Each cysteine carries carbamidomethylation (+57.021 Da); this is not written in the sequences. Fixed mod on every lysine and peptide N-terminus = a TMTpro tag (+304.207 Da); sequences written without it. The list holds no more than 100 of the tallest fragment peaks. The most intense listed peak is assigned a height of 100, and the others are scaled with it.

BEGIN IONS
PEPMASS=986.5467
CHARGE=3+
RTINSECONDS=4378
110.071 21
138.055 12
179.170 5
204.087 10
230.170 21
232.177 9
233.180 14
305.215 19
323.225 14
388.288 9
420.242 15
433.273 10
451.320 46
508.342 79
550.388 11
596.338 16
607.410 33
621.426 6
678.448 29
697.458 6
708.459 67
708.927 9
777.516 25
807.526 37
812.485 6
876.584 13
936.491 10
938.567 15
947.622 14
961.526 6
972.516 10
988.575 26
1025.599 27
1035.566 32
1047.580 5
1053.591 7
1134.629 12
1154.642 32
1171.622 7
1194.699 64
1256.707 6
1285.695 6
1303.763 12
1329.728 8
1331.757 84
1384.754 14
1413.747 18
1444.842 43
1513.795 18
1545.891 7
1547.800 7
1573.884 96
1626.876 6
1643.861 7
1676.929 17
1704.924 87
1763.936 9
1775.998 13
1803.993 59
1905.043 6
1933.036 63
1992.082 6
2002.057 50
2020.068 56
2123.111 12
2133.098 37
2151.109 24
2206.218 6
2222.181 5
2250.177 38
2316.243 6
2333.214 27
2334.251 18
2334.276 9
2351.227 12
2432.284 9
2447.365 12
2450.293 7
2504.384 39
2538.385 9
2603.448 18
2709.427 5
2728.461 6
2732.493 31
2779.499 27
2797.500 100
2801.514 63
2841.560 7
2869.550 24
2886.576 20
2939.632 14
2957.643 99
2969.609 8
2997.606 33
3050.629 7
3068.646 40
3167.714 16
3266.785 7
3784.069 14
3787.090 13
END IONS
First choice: DLNKDHIEMVESMVTVGK
Estimated probability: 99%
Modifications: only the fixed ones
Theoretical neutral mass: 2956.6184 Da
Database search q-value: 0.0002
Species: Rattus norvegicus
Observed mass: 2956.618 Da
Stretches of unproven order: L2-D5
Identified fragments: 110.071 -> immonium H, 305.215 -> cleaved tag, 420.242 -> b(1), 451.320 -> y(1), 508.342 -> y(2), 607.410 -> y(3), 708.459 -> y(4), 807.526 -> y(5), 938.567 -> y(6), 1025.599 -> y(7), 1154.642 -> y(8), 1194.699 -> b(5), 1303.763 -> a(6), 1331.757 -> b(6), 1384.754 -> y(10), 1444.842 -> b(7), 1513.795 -> y(11), 1545.891 -> a(8), 1573.884 -> b(8), 1626.876 -> y(12), 1676.929 -> a(9), 1704.924 -> b(9), 1763.936 -> y(13), 1775.998 -> a(10), 1803.993 -> b(10), 1905.043 -> a(11), 1933.036 -> b(11), 1992.082 -> a(12), 2002.057 -> b(12)-18, 2020.068 -> b(12), 2123.111 -> a(13), 2133.098 -> b(13)-18, 2151.109 -> b(13), 2222.181 -> a(14), 2250.177 -> b(14), 2333.214 -> b(15)-18, 2351.227 -> b(15), 2432.284 -> b(16)-18, 2450.293 -> b(16), 2538.385 -> y(17), 2957.643 -> p

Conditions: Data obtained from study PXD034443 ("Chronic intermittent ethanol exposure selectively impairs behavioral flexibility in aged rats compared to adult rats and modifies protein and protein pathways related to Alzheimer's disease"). The sample derives from Rattus norvegicus. Sample details: material: hippocampus; time: aged (70 weeks old at start); tmt mix: ethanol gavage and water gavage rats; fraction: 4. The protease here was trypsin. These spectra were measured on Q Exactive HF.